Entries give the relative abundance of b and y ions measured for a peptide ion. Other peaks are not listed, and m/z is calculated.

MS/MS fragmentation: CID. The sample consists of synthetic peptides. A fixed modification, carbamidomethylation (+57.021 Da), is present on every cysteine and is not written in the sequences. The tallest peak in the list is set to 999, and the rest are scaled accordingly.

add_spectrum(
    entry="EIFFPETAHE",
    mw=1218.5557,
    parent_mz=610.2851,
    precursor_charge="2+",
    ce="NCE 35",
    peak_list=[(243.134,40,"b2"),(285.119,10,"y2"),(342.153,40,"y6^2"),(390.202,50,"b3"),(415.688,40,"y7^2"),(457.204,40,"y4"),(489.222,50,"y8^2"),(537.271,100,"b4"),(586.247,50,"y5"),(634.324,10,"b5"),(683.299,999,"y6"),(830.368,120,"y7"),(977.436,140,"y8")]
)

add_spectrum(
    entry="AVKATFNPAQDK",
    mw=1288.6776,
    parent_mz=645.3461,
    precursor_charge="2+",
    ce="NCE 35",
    peak_list=[(262.140,30,"y2"),(299.208,30,"b3"),(370.245,130,"b4"),(390.198,20,"y3"),(461.235,20,"y4"),(471.293,80,"b5"),(558.288,210,"y5"),(560.293,999,"y10^2"),(572.293,20,"b11^2"),(609.828,90,"y11^2"),(618.361,100,"b6"),(672.331,150,"y6"),(732.404,80,"b7"),(819.400,210,"y7"),(900.494,30,"b9"),(920.447,460,"y8"),(991.484,509,"y9"),(1028.552,50,"b10"),(1119.579,60,"y10"),(1143.579,60,"b11")]
)

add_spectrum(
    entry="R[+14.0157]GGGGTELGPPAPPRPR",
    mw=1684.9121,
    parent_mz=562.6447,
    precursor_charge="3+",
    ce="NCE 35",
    peak_list=[(171.598,50,"b4^2"),(175.119,30,"y1"),(200.109,10,"b5^2"),(214.640,20,"y3^2"),(228.146,40,"b2"),(250.632,20,"b6^2"),(263.166,20,"y4^2"),(272.172,130,"y2"),(285.167,20,"b3"),(311.693,300,"y5^2"),(315.154,20,"b7^2"),(342.188,20,"b4"),(347.211,40,"y6^2"),(371.696,30,"b8^2"),(395.738,130,"y7^2"),(399.210,50,"b5"),(400.206,50,"b9^2"),(428.273,50,"y3"),(444.264,500,"y8^2"),(448.733,90,"b10^2"),(472.775,340,"y9^2"),(497.259,100,"b11^2"),(500.258,140,"b6"),(525.326,170,"y4"),(529.317,999,"y10^2"),(532.778,380,"b12^2"),(581.304,20,"b13^2"),(593.838,30,"y11^2"),(622.378,360,"y5"),(629.300,779,"b7"),(629.831,180,"b14^2"),(644.362,20,"y12^2"),(672.873,30,"y13^2"),(693.415,220,"y6"),(701.383,150,"y14^2"),(707.881,210,"b15^2"),(729.894,180,"y15^2"),(742.384,549,"b8"),(756.408,120,"b16^2"),(758.405,300,"y16^2"),(790.468,370,"y7"),(799.406,769,"b9"),(887.521,50,"y8"),(896.458,20,"b10"),(944.542,30,"y9"),(1064.548,80,"b12")]
)

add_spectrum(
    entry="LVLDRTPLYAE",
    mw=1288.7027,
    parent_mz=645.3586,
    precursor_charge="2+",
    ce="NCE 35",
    peak_list=[(213.160,90,"b2"),(219.098,240,"y2"),(299.190,30,"b5^2"),(326.244,30,"b3"),(382.161,190,"y3"),(425.227,10,"y7^2"),(441.271,60,"b4"),(454.782,20,"b8^2"),(495.245,30,"y4"),(536.313,330,"b9^2"),(539.282,380,"y9^2"),(571.832,969,"b10^2"),(588.817,70,"y10^2"),(592.298,380,"y5"),(597.372,130,"b5"),(693.345,100,"y6"),(698.420,420,"b6"),(795.472,30,"b7"),(849.446,60,"y7"),(908.556,549,"b8"),(964.473,150,"y8"),(1071.620,999,"b9"),(1077.557,519,"y9"),(1142.657,500,"b10"),(1176.626,10,"y10")]
)

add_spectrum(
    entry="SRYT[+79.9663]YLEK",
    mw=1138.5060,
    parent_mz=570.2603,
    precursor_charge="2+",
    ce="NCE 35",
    peak_list=[(244.140,40,"b2"),(276.155,70,"y2"),(276.655,20,"y4^2"),(294.613,10,"b4^2"),(367.162,40,"y5^2"),(389.239,110,"y3"),(407.204,40,"b3"),(432.686,10,"b6^2"),(497.208,30,"b7^2"),(526.744,180,"y7^2"),(552.303,999,"y4"),(588.218,90,"b4"),(733.317,20,"y5"),(751.281,20,"b5"),(864.365,130,"b6"),(896.380,90,"y6"),(993.408,160,"b7")]
)

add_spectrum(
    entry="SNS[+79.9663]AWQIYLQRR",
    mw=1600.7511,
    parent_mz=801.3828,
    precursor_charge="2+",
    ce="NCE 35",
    peak_list=[(331.220,20,"y2"),(424.759,10,"y6^2"),(440.118,50,"b4"),(459.279,40,"y3"),(488.788,130,"y7^2"),(572.363,90,"y4"),(581.828,400,"y8^2"),(617.346,999,"y9^2"),(626.197,30,"b5"),(700.845,290,"y10^2"),(714.327,70,"b11^2"),(735.426,270,"y5"),(757.867,60,"y11^2"),(848.510,80,"y6"),(867.340,20,"b7"),(976.569,20,"y7"),(1030.403,20,"b8"),(1143.487,130,"b9"),(1233.685,20,"y9"),(1427.647,30,"b11")]
)

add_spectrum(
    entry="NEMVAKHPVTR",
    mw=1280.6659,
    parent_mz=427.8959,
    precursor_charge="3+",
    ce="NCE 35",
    peak_list=[(175.119,20,"y1"),(236.648,420,"y4^2"),(244.093,210,"b2"),(276.167,60,"y2"),(305.177,100,"y5^2"),(337.171,20,"b6^2"),(369.224,40,"y6^2"),(375.133,180,"b3"),(404.743,230,"y7^2"),(405.700,90,"b7^2"),(454.277,470,"y8^2"),(472.288,370,"y4"),(474.202,50,"b4"),(503.761,30,"b9^2"),(519.797,999,"y9^2"),(545.239,30,"b5"),(554.284,10,"b10^2"),(584.319,120,"y10^2"),(609.347,160,"y5"),(808.479,20,"y7"),(810.393,20,"b7")]
)